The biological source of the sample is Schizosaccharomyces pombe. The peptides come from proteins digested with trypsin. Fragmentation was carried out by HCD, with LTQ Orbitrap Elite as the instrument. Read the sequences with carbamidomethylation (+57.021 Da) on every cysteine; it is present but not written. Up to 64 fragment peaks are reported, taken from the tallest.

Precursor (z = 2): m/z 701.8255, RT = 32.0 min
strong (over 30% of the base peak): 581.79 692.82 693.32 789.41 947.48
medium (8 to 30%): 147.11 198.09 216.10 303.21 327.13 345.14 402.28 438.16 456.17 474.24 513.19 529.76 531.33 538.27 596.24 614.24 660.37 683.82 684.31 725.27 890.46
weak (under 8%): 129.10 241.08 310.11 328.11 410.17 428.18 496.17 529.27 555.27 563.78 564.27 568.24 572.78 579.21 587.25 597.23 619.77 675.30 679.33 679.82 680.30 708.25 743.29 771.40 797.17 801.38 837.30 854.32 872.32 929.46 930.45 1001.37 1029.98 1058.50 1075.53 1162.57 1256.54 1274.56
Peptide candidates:
1) [-17.0265]-QESQGTEEEVRK 99%
Modified residues: cyclisation to pyroglutamate on the N-terminus | Chemical formula: C56H91N17O25 | Calculated monoisotopic mass: 1401.6372 Da | Bond coverage: 10 of 11 | Protein's organism: Schizosaccharomyces pombe | Observed mass: 1401.636 Da
Annotation: y1-H2O 129.10; y1 147.11; internal SQ-H2O 198.09; internal SQ 216.10; b2 241.08; y2 303.21; b3-H2O 310.11; internal ESQ-H2O 327.13; b3 328.11; internal ESQ 345.14; y3 402.28; a4 428.18; b4-H2O 438.16; b4 456.17; y8²⁺ 474.24; b5-NH3 496.17; b5 513.19; y9-H2O²⁺ 529.27; y9-NH3²⁺ 529.76; y4 531.33; y9²⁺ 538.27; y10-H2O²⁺ 572.78; y10²⁺ 581.79; b6-H2O 596.24; b6 614.24; b11-H2O²⁺ 619.77; y5 660.37; precursor-H2O²⁺ 692.82; precursor-NH3²⁺ 693.32; b7-H2O 725.27; b7 743.29; y6-H2O 771.40; y6 789.41; b8-H2O 854.32; b8 872.32; y7 890.46; y8-NH3 930.45; y8 947.48; b9 1001.37; y9-NH3 1058.50; y9 1075.53; y10 1162.57; b11 1256.54